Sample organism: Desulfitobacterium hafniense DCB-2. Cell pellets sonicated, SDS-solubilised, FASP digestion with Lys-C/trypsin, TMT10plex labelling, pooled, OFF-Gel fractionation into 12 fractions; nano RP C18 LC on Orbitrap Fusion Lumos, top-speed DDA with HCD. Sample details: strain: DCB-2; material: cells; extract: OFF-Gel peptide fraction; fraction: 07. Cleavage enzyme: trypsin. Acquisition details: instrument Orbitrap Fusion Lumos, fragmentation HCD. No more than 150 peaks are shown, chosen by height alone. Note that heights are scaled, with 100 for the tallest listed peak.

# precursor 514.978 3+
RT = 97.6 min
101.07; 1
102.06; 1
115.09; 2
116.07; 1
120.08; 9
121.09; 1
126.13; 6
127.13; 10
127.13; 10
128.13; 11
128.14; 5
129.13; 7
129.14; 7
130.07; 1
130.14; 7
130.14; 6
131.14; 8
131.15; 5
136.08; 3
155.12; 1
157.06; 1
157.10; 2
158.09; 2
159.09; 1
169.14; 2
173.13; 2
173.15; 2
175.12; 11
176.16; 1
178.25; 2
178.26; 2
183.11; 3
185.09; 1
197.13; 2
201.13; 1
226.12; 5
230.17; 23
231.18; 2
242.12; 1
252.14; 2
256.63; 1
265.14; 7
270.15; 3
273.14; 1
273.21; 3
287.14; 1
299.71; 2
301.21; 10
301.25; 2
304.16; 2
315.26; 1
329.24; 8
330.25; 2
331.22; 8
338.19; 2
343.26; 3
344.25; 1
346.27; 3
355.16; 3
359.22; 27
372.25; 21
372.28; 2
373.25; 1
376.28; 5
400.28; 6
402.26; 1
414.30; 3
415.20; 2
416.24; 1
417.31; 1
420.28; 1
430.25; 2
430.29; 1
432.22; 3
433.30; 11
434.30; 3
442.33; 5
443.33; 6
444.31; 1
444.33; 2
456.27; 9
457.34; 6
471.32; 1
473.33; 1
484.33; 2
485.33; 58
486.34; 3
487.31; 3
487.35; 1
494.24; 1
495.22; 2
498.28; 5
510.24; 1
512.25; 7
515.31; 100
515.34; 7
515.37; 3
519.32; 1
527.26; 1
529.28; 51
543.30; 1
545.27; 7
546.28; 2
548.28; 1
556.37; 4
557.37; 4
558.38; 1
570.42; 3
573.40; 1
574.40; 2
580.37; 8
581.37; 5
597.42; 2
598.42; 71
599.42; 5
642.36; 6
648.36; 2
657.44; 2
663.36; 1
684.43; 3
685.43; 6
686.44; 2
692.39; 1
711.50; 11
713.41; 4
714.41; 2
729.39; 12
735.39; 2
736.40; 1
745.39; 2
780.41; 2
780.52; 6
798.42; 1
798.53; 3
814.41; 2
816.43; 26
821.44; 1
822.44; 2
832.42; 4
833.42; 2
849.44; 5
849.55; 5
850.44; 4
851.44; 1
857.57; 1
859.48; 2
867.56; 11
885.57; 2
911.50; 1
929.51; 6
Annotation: no ion series assigned
Assignment: unassigned
Measured neutral mass: 1541.912 Da